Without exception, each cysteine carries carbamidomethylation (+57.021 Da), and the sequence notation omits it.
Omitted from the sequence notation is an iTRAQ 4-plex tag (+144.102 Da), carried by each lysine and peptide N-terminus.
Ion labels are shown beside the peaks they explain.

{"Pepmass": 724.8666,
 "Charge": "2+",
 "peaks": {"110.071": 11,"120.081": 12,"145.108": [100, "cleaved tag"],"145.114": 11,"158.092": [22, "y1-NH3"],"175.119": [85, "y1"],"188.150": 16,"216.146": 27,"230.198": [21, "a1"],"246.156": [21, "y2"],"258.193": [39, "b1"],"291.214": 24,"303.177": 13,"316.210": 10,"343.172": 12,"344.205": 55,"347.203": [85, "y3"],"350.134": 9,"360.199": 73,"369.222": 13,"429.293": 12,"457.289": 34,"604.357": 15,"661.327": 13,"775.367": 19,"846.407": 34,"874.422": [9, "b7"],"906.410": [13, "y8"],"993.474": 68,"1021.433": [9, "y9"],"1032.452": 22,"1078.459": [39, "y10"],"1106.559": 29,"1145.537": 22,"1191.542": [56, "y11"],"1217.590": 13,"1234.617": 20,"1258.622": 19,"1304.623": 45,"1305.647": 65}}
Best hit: IIGS(fo)GCNLDTAR (90%)
Modified residues: formylation on S4
Molecular formula: C56[13C]3H101N18[15N]O21S
Calculated monoisotopic mass: 1447.7211 Da
Mass error: -1.7 ppm
Matched intensity: 41%
Backbone bonds with an ion: 8 of 11
Source protein: L-lactate dehydrogenase (Ldhal6b, Q8BVP2)
Protein positions: 208-219
Organism: Mus musculus
Order taken from the database: G5-N7, L8-D9

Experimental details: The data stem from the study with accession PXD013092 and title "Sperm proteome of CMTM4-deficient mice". Species of origin: Mus musculus. Recorded for this sample: material: sperm; itraq mix: Cmtm4 knockout and wild type. The proteins were cleaved with trypsin. The instrument was Q Exactive.